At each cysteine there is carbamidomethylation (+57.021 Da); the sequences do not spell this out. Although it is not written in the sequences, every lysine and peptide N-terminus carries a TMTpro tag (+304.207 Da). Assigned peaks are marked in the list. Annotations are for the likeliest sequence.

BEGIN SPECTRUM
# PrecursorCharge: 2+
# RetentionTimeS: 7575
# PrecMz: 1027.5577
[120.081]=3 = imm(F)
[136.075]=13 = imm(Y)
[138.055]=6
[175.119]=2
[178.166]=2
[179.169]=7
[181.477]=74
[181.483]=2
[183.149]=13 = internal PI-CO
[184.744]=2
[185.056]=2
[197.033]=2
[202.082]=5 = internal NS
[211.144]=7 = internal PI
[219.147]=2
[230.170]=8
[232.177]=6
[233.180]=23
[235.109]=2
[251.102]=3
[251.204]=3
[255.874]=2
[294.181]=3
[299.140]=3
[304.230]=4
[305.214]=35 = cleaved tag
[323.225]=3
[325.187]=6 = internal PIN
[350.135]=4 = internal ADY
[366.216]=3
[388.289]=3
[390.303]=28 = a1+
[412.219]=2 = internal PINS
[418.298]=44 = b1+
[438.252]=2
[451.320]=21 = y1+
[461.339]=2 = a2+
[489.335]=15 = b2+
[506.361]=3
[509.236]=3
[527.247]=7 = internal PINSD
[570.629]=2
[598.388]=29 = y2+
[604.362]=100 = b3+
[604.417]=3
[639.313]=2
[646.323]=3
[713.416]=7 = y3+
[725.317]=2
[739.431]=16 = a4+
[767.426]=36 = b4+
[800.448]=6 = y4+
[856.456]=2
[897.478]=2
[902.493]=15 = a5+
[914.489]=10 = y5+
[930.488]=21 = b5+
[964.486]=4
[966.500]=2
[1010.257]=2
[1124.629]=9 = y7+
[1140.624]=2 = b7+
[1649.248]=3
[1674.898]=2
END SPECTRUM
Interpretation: LADYYPINSDFK
Estimated probability: 99%
Modifications: only the fixed ones
Theoretical neutral mass: 2053.1017 Da
Precursor error: -0.4 ppm
Organism: Mus musculus
Observed mass: 2053.101 Da
Residues whose order the peaks leave open: P6-I7

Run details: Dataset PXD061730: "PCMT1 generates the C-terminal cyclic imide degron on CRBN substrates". Species in the dataset: Homo sapiens and Mus musculus. Sample conditions: run type: fraction series; material: hippocampus; tmt channels: wild type and Crbn knockout mice (4 each); fraction: 14. Protein digestion was performed with trypsin. Fragmentation: HCD; instrument: Orbitrap Eclipse.